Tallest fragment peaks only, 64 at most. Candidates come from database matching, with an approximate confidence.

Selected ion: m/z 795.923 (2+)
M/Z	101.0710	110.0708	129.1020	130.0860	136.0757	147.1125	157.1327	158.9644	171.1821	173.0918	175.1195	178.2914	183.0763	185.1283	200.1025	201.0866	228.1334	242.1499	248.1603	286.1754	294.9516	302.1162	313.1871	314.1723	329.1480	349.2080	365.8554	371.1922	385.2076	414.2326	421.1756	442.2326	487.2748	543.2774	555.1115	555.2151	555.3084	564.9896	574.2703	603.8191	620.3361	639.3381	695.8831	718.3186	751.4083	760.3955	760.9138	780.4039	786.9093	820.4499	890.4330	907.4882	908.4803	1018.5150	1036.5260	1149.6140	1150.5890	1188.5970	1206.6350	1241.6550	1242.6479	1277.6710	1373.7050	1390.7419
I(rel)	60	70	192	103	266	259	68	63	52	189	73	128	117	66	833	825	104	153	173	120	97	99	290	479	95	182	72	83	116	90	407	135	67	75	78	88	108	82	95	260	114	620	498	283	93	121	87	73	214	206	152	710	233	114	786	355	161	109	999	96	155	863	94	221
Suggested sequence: AQ(deam)IAGLESSLRDTTK - secure, 99%
Modifications: deamidation on Q2 | Share of listed intensity explained: 69% | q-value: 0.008 | Order taken from the database: S9-L10, R11-D12
Peak annotations:
- y1-18, 129.1020
- y1-17, 130.0860
- y1, 147.1125
- int. IA-28, 157.1327
- a2, 173.0918
- b2-18, 183.0763
- int. IA, 185.1283
- b2, 201.0866
- int. IAG, 242.1499
- y2, 248.1603
- a3, 286.1754
- b3, 314.1723
- y3, 349.2080
- int. Q(deam)IAG, 371.1922
- b4, 385.2076
- a5, 414.2326
- b5, 442.2326
- b6, 555.3084
- y11(2+), 603.8191
- y5, 620.3361
- y12(2+), 639.3381
- y13(2+), 695.8831
- y14-18(2+), 751.4083
- y14(2+), 760.3955
- precursor-18(2+), 786.9093
- y7, 820.4499
- y8, 907.4882
- y9-18, 1018.5150
- y9, 1036.5260
- y10, 1149.6140
- y11, 1206.6350
- b12, 1242.6479
- y12, 1277.6710
- y13, 1390.7419

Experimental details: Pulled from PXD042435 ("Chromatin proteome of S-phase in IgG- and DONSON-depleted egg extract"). The sample was prepared from Xenopus laevis. Digestion protease: trypsin. For these measurements the instrument was Orbitrap Fusion Lumos.